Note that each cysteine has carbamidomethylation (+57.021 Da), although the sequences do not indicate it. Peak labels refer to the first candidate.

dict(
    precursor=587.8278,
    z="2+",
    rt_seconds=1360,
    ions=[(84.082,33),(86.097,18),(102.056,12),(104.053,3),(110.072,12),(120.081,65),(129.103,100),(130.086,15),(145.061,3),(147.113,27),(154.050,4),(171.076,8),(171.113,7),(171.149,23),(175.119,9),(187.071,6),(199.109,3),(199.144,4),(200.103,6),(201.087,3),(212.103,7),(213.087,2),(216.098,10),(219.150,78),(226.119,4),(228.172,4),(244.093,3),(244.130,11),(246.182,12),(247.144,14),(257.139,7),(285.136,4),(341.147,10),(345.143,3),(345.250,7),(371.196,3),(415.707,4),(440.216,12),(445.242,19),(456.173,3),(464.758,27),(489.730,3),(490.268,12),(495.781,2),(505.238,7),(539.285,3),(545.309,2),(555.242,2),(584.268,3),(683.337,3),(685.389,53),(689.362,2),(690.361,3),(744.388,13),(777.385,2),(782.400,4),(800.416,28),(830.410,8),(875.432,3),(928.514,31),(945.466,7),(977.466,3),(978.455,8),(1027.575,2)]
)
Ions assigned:
mz,ion
147.113,y1 +K
246.182,y2 +V
345.250,y3 +V
685.389,y6 +PNE
800.416,y7 +D
928.514,y8 +K
464.758,y8++
1027.575,y9 +V
247.144,b2 +FV
490.268,b4 +KD
830.410,b7 +PNE
415.707,b7++
129.103,y1-H2O
130.086,y1-NH3
228.172,y2-H2O
782.400,y7-H2O
219.150,a2
171.149,VV-CO internal
199.144,VV internal
212.103,PN internal
213.087,DP internal
216.098,NE-CO internal
244.093,NE internal
244.130,KD internal
341.147,PNE internal
440.216,PNEV internal
456.173,DPNE internal
539.285,PNEVV internal
84.082,imm. K-NH3
102.056,imm. E
120.081,imm. F
What it could be:
1. FVKDPNEVVK | very high, 99%
Modifications: none
Monoisotopic mass: 1173.6394 Da
Error: +1.4 ppm
Matched intensity: 77%
Backbone bonds with an ion: 7 of 9
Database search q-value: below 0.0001
Source protein: Small ribosomal subunit protein bS1 (Pden_4458, A1BAH8)
Location: 688-697
Protein's organism: Paracoccus denitrificans
Observed mass: 1173.641 Da
Order not fixed by the main ion series: P5-E7

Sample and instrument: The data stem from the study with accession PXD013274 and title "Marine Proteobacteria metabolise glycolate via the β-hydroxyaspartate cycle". Organism of origin: Paracoccus denitrificans PD1222. The sample: strain: PD1222; material: cells; time: mid-exponential phase; extract: SDS lysate, tryptic peptides (SP3). Proteins were cut into peptides with trypsin. Tandem mass spectra were obtained on Q Exactive.